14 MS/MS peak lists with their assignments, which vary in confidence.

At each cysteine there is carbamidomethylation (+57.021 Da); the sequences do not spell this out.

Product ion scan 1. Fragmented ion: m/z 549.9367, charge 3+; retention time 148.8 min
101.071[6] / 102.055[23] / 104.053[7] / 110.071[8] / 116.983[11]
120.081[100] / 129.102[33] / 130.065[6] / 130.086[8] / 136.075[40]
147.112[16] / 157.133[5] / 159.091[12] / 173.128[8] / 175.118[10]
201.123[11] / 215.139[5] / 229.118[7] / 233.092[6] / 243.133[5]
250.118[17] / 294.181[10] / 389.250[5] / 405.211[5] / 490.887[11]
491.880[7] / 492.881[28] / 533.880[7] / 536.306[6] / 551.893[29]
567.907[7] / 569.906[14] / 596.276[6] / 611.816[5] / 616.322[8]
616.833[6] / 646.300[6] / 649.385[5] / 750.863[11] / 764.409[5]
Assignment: FN(+0.98)YKDNTDLIEFK [90%]; or FNYKDN(+0.98)TDLIEFK [5%]
The doubt is over which residue is modified.
Mass error: +3.3 ppm
Peaks accounted for under the best match: 102.055: E immonium, 120.081: F immonium, 129.102: y1-H2O, 130.086: y1-NH3, 136.075: Y immonium, 147.112: y1, 201.123: internal-DL-CO, 215.139: internal-IE-CO, 229.118: internal-DL, 243.133: internal-IE, 294.181: y2, 405.211: y3-H2O, 536.306: y4, 611.816: y10^2+, 649.385: y5, 750.863: y12^2+, 764.409: y6

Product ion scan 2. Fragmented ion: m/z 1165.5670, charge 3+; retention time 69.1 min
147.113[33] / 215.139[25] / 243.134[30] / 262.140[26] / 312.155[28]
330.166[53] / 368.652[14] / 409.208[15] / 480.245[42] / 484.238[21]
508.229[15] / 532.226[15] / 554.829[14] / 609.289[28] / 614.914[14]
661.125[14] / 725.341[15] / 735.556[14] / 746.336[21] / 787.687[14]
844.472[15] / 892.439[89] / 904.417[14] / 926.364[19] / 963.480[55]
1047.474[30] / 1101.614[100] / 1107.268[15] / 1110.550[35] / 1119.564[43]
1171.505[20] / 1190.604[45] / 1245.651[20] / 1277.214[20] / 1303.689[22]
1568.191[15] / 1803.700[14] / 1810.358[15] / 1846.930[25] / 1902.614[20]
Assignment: LESLSAESHRPPGNCGEVN(+0.98)GVIAGVAPSVEAFDK [75%]; or LESLSAESHRPPGN(+0.98)CGEVNGVIAGVAPSVEAFDK [15%]
The doubt is over which residue is modified.
Peaks accounted for under the best match: 147.113: y1, 215.139: a2, 243.134: b2, 262.140: y2, 312.155: b3-H2O, 330.166: b3, 409.208: y3, 480.245: y4, 484.238: internal-PSVEA, 609.289: y5, 892.439: y8, 963.480: y9, 1110.550: b10, 1119.564: y11, 1190.604: y12, 1303.689: y13

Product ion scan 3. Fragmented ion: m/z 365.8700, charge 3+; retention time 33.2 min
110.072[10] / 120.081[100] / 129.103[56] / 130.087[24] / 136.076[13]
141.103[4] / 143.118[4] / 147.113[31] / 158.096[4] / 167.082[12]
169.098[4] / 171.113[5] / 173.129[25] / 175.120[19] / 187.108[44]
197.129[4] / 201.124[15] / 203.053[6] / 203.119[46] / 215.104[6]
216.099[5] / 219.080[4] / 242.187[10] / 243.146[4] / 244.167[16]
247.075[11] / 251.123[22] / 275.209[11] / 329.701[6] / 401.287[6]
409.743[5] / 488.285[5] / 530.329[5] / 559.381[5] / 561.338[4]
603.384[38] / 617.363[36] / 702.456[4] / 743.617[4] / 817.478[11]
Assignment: FMDVSQLKK [99%]
Mass error: +8.0 ppm
Peaks accounted for: 120.081: F immonium, 129.103: y1-H2O, 130.087: y1-NH3, 147.113: y1, 251.123: a2, 275.209: y2, 603.384: y5, 702.456: y6, 817.478: y7

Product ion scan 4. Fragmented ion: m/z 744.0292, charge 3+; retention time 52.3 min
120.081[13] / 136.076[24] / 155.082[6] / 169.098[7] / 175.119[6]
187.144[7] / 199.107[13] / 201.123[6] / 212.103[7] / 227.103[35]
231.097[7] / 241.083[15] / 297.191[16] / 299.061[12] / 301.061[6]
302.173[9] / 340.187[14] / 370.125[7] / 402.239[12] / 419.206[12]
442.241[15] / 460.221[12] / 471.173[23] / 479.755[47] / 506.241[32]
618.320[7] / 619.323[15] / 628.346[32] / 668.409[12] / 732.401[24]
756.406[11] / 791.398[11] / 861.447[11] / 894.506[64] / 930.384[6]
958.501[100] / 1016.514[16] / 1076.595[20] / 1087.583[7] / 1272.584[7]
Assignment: EEETPAYQGPGIPELLSPM(+15.99)R [90%]
Mass error: +1.5 ppm
Peaks accounted for: 136.076: Y immonium, 155.082: internal-GP, 169.098: internal-PA, 175.119: y1, 199.107: internal-TP, 201.123: internal-LS, 212.103: internal-GPG, 227.103: internal-PE, 231.097: a2, 241.083: b2-H2O, 340.187: internal-IPE, 370.125: b3-H2O, 419.206: y3, 442.241: y4-CH4SO, 460.221: internal-PAYQ, 471.173: b4-H2O, 479.755: y8^2+, 506.241: y4, 619.323: y5, 668.409: y6-CH4SO, 732.401: y6, 861.447: y7, 894.506: y8-CH4SO, 930.384: b8-H2O, 958.501: y8, 1272.584: b12

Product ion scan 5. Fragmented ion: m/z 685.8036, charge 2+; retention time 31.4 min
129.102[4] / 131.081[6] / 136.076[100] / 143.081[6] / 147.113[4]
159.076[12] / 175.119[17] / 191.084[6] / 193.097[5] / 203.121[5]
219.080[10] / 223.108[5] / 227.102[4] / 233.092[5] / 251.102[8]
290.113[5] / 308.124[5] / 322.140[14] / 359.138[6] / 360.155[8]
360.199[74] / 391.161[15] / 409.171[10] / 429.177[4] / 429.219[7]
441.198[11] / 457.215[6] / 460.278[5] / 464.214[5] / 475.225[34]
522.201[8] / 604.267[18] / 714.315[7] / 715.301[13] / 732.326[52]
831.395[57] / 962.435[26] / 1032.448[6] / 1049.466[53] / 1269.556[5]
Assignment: TGYSMVQEN(+0.98)GQR [99%]
Mass error: -0.4 ppm
Peaks accounted for: 131.081: a2, 136.076: Y immonium, 159.076: b2, 175.119: y1, 191.084: internal-SM-CO, 219.080: internal-SM, 223.108: internal-YS-CO, 233.092: internal-YS-H2O, 251.102: internal-YS, 290.113: internal-GYS-H2O, 308.124: internal-GYS, 322.140: b3, 360.199: y3, 391.161: b4-H2O, 409.171: b4, 457.215: y4-H2O, 475.225: y4, 522.201: b5-H2O, 604.267: y5, 714.315: y6-H2O, 715.301: y6-NH3, 732.326: y6, 831.395: y7, 962.435: y8, 1032.448: y9-NH3, 1049.466: y9, 1269.556: y11

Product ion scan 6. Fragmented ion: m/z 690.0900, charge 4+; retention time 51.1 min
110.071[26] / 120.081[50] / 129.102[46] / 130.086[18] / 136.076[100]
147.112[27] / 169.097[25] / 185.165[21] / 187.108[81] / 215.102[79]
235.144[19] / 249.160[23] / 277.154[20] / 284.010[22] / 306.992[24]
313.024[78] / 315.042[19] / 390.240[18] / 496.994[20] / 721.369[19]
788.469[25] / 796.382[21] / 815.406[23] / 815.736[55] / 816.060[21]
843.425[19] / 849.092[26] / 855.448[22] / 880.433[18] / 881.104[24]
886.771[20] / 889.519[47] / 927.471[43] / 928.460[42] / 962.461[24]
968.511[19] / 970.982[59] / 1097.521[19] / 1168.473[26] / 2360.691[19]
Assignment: VDVYTTHSPAGTSVQNMLHWSQAVK with an M+1 precursor [85%]
Peaks accounted for: 110.071: H immonium, 129.102: y1-H2O, 130.086: y1-NH3, 136.076: Y immonium, 147.112: y1, 187.108: a2, 215.102: b2, 843.425: y15^2+, 855.448: y7, 927.471: y17^2+, 970.982: y18^2+

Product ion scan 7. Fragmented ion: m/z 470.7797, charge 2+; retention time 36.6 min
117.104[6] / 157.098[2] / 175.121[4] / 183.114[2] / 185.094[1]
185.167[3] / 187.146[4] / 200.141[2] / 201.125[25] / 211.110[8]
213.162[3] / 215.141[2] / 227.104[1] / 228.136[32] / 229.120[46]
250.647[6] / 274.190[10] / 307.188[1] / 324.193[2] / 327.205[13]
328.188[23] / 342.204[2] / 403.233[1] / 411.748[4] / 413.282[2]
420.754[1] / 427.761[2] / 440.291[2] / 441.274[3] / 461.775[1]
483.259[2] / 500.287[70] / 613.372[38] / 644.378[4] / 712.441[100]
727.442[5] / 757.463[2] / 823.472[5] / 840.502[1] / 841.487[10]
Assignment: VQ(+0.98)VLPEVR [95%]
Mass error: +6.3 ppm
Peaks accounted for: 175.121: y1, 185.167: internal-VL-CO, 201.125: a2, 211.110: b2-H2O, 213.162: internal-VL, 227.104: internal-PE, 229.120: b2, 250.647: y4^2+, 274.190: y2, 307.188: y5^2+, 328.188: b3, 342.204: internal-Q(+0.98)VL, 403.233: y3, 413.282: a4, 441.274: b4, 461.775: prec-H2O^2+, 483.259: y4-NH3, 500.287: y4, 613.372: y5, 712.441: y6, 823.472: y7-H2O, 841.487: y7

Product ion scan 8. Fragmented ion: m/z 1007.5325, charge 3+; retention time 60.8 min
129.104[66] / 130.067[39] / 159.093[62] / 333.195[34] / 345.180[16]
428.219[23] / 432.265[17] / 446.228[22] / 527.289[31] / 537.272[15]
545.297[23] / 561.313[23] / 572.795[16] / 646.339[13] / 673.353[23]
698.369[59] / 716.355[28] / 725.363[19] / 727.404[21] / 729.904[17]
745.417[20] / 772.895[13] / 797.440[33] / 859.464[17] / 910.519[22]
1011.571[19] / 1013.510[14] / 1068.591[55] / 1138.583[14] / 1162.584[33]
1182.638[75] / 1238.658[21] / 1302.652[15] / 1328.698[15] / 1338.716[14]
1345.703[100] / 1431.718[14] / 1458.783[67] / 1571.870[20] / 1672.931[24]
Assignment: DTKTVTVNMTAWTIIYNGTLVHEVWK [99%]
Mass error: +9.2 ppm
Peaks accounted for: 129.104: y1-H2O, 159.093: W immonium, 333.195: y2, 345.180: b3, 428.219: b4-H2O, 432.265: y3, 446.228: b4, 527.289: b5-H2O, 537.272: b10-H2O^2+, 545.297: b5, 561.313: y4, 572.795: b11-H2O^2+, 646.339: b6, 673.353: y11^2+, 698.369: y5, 716.355: b13-H2O^2+, 725.363: b13^2+, 727.404: b7-H2O, 729.904: y12^2+, 745.417: b7, 772.895: b14-H2O^2+, 797.440: y6, 859.464: b8, 910.519: y7, 1011.571: y8, 1068.591: y9, 1138.583: y19^2+, 1162.584: b11, 1182.638: y10, 1238.658: y21^2+, 1328.698: y11-NH3, 1338.716: y23^2+, 1345.703: y11, 1431.718: b13-H2O, 1458.783: y12, 1571.870: y13, 1672.931: y14

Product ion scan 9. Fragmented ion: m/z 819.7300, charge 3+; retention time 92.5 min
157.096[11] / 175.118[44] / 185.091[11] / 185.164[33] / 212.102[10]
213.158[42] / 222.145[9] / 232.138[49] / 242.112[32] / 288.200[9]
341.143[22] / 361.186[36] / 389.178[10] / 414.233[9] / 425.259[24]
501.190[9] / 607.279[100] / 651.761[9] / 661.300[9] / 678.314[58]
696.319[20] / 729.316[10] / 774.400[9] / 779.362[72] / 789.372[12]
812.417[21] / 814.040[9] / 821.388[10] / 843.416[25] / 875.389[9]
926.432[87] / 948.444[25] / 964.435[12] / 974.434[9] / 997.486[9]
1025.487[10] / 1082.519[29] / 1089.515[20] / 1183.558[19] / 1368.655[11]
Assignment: VLVNDGDVYNPSTGVFTAPYDGR with an M+1 precursor [90%]
Peaks accounted for: 157.096: internal-GV, 175.118: y1, 185.091: internal-PS, 185.164: a2, 212.102: internal-NP, 213.158: b2, 232.138: y2, 607.279: y5, 678.314: y6, 696.319: b7-NH3, 779.362: y7, 812.417: b8, 926.432: y8, 1025.487: y9, 1082.519: y10, 1089.515: b10, 1183.558: y11

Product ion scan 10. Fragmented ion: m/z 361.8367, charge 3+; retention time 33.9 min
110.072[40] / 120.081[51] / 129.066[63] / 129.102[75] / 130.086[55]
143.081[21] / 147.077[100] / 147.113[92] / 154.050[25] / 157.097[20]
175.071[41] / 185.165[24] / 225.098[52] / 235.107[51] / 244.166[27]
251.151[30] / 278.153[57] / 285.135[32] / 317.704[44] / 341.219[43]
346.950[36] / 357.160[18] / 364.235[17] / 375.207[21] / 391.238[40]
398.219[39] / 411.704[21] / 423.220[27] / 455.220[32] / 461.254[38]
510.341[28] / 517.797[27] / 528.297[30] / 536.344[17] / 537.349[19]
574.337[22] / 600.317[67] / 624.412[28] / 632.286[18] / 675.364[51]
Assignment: SSSM(+15.99)FHIMK [99%]
Mass error: -0.6 ppm
Peaks accounted for: 110.072: H immonium, 120.081: F immonium, 129.102: y1-H2O, 130.086: y1-NH3, 147.077: a2, 147.113: y1, 175.071: b2, 278.153: y2, 391.238: y3, 398.219: internal-FHI, 411.704: y6^2+, 423.220: y7-CH4SO^2+, 455.220: y7^2+, 528.297: y4, 675.364: y5

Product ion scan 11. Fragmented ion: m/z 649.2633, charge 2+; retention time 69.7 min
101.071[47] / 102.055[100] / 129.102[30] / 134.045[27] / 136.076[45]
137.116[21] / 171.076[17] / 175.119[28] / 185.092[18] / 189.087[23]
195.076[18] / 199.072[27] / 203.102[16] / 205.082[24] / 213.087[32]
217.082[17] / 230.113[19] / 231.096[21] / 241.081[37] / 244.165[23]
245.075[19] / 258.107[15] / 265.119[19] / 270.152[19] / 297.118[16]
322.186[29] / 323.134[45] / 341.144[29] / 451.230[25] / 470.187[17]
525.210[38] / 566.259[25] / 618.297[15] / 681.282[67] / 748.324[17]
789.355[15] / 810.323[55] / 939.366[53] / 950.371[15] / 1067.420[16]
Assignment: ETQEEN(+0.98)DEFR [99%]
Mass error: +1.1 ppm
Peaks accounted for: 101.071: Q immonium, 102.055: a1, 175.119: y1, 203.102: a2, 213.087: b2-H2O, 217.082: internal-EN(+0.98)-CO, 230.113: internal-TQ, 231.096: b2, 245.075: internal-EN(+0.98), 258.107: internal-QE, 322.186: y2, 341.144: y5^2+, 451.230: y3, 470.187: y7^2+, 525.210: y8-H2O^2+, 566.259: y4, 681.282: y5, 810.323: y6, 939.366: y7, 1067.420: y8

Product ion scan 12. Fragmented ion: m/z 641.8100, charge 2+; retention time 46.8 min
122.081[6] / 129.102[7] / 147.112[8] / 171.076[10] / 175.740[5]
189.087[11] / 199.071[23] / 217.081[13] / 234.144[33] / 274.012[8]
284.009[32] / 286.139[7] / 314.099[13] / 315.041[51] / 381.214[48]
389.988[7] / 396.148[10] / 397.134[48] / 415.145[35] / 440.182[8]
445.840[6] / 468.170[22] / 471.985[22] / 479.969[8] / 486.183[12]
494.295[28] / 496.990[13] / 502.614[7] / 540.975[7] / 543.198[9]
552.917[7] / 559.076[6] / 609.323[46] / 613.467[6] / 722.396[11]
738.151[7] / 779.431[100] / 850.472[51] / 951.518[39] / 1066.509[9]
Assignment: ESN(+0.98)TAGIDIFSK [99%]
Mass error: -2.7 ppm
Peaks accounted for: 129.102: y1-H2O, 147.112: y1, 189.087: a2, 199.071: b2-H2O, 217.081: b2, 234.144: y2, 286.139: internal-GID, 314.099: b3-H2O, 381.214: y3, 415.145: b4-H2O, 486.183: b5-H2O, 494.295: y4, 543.198: b6-H2O, 609.323: y5, 722.396: y6, 779.431: y7, 850.472: y8, 951.518: y9

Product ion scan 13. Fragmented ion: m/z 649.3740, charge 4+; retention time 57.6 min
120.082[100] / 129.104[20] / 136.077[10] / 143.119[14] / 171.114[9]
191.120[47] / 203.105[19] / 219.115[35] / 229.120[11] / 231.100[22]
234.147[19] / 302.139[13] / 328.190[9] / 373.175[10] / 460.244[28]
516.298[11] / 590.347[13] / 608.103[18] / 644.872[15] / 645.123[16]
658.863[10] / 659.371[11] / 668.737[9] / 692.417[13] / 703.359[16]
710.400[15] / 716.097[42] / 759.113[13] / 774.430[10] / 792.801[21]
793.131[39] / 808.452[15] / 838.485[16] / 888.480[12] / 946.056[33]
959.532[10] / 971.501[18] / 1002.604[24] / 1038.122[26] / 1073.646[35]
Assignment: FATEAAITILRIDDLIKLHPESK [90%]
Mass error: +7.3 ppm
Peaks accounted for: 120.082: F immonium, 129.104: y1-H2O, 191.120: a2, 203.105: internal-TE-CO, 219.115: b2, 229.120: internal-ID, 231.100: internal-TE, 234.147: y2, 302.139: internal-ATE, 373.175: internal-ATEA, 460.244: y4, 590.347: y10^2+, 644.872: prec-H2O^4+, 645.123: prec-NH3^4+, 668.737: y17^3+, 692.417: y18^3+, 716.097: y19^3+, 759.113: y20^3+, 792.801: y21^3+, 793.131: y21^3+ isotope, 838.485: y7, 946.056: y16^2+, 1002.604: y17^2+, 1038.122: y18^2+, 1073.646: y19^2+

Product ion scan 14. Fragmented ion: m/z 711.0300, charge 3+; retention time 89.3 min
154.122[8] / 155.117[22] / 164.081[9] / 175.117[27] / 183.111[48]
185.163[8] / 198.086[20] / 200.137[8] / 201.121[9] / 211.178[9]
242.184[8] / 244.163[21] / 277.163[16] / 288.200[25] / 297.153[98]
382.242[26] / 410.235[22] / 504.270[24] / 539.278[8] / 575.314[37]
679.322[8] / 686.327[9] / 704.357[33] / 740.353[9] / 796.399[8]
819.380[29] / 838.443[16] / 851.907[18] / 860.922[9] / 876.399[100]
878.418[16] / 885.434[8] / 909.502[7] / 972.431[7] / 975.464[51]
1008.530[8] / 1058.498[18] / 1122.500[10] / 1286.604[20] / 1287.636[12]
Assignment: (+43.01)-VGNIEIKDLMVGDEASELR [90%]
Mass error: +2.6 ppm
Peaks accounted for: 175.117: y1, 288.200: y2, 504.270: y4, 575.314: y5, 704.357: y6, 819.380: y7, 876.399: y8, 975.464: y9, 1008.530: b9-NH3

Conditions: Source organism: Homo sapiens. Proteins were digested with trypsin. Precursor fragmentation: HCD.